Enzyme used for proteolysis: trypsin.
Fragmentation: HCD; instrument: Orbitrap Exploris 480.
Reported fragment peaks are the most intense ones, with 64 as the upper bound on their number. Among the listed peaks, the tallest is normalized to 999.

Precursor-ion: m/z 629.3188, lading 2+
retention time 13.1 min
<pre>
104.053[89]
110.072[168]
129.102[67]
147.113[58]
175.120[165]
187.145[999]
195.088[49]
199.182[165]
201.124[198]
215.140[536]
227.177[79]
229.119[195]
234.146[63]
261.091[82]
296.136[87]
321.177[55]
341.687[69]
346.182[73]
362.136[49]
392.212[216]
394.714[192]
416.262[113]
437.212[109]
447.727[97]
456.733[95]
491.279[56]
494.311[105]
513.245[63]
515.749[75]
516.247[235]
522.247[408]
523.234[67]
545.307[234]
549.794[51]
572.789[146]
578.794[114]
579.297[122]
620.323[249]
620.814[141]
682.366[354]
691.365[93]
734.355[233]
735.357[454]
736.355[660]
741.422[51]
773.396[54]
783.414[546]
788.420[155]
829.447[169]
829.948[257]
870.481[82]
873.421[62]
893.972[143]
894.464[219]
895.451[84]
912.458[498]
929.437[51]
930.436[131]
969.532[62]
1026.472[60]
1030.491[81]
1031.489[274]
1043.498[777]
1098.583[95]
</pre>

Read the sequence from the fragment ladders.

The uncharged mass of the precursor at m/z 629.3188 (2+) is 1256.623 Da.

y ladder, starting at 19.018 for water plus a proton, read from the C-terminus:
y1 175.120: +156.102 = R
y3 416.262: +241.142 = a mass that would fit L/I + Q
y4 545.307: +129.045 = E
y5 682.366: +137.059 = H
y6 783.414: +101.048 = T
y7 912.458: +129.044 = E
y8 1043.498: +131.040 = M
Gap between the last y ion and the whole peptide (MH+): 214.13 = a mass that would fit L/I + T

Take a proton (1.007) as the start and read the b series from the N-terminus:
b2 215.140: +214.133 = a mass that would fit L/I + T
b3 346.182: +131.042 = M

Sequence with mass gaps: <gap 214.133>METHE<gap 241.142>R.

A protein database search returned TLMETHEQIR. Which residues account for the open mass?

214.133 Da is TL, whose residues add up to 214.132.
241.142 Da is QI, whose residues add up to 241.143.
Whole peptide: calculated 1256.618 Da, measured 1256.623.

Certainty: 99%
Fragment annotation: y1 at 175.120; y3 at 416.262; y4 at 545.307; y5 at 682.366; y5++ at 341.687; y6 at 783.414; y6++ at 392.212; y7 at 912.458; y7++ at 456.733; y8 at 1043.498; y9++ at 578.794; b2 at 215.140; b3 at 346.182; y7-H2O++ at 447.727; y8-NH3 at 1026.472; y8-H2O++ at 513.245; a2 at 187.145; internal ME at 261.091; immonium M at 104.053; immonium H at 110.072; y9++ isotope at 579.297